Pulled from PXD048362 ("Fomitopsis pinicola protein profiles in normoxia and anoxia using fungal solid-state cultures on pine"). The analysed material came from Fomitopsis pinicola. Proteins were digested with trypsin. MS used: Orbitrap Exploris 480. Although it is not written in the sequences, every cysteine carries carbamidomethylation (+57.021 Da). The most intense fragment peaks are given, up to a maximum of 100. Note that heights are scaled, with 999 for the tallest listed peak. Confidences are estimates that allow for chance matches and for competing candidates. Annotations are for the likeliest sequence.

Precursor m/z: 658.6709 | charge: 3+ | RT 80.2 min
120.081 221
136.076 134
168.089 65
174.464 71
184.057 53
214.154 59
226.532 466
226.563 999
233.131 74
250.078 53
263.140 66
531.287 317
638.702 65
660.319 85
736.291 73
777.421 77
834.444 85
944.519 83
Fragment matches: 531.29 -> y5; 777.42 -> y7; 834.44 -> y8; 120.08 -> imm. F; 136.08 -> imm. Y
Call: FAGGLYTTTVEGFVPTTGR
Match confidence: toss-up
Competing matches: none
Neutral mass: 1972.991 Da